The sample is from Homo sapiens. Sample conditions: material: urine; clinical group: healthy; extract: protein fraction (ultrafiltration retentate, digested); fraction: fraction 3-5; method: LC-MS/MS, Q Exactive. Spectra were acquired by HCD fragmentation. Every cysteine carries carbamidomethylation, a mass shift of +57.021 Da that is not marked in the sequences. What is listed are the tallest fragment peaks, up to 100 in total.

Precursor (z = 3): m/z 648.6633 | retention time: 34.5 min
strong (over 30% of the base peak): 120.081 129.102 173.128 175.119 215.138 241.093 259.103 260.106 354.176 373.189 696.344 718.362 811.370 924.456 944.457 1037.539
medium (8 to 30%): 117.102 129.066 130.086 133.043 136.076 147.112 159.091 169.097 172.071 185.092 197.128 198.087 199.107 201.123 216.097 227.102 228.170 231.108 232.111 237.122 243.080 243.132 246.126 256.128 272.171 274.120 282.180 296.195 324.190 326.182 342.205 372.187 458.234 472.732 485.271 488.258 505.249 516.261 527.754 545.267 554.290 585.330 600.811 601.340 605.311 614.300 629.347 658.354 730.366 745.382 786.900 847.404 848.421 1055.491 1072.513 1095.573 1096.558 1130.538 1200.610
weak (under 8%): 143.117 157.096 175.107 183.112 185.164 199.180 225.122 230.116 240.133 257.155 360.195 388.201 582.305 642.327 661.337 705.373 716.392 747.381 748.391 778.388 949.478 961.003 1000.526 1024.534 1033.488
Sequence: (carb)-GASLLCVKQPEGGVGWSR
ID confidence: 0.99
Also possible: none
Calculated monoisotopic mass: 1942.9683 Da | Bond coverage: 12 of 17 | Precursor neutral mass: 1942.968 Da | Residues whose order the peaks leave open: G1-A2, C6-V7, G13-V14, G15-S17
Ions assigned: 133.04 imm(C(cam)), 159.09 imm(W), 172.07 b2, 175.12 y1, 231.11 a3, 241.09 b3-H2O, 259.10 b3, 354.18 b4-H2O, 372.19 b4, 373.19 internal-LCV, 388.20 internal-CVK, 472.73 y9++, 485.27 b5, 505.25 y4, 516.26 internal-CVKQ, 527.75 y10-H2O++, 600.81 y11++, 642.33 b12++, 661.34 y6, 718.36 y7, 778.39 y14-NH3++, 786.90 y14++, 847.40 y8, 944.46 y9, 1000.53 b9, 1055.49 y10-NH3, 1072.51 y10, 1200.61 y11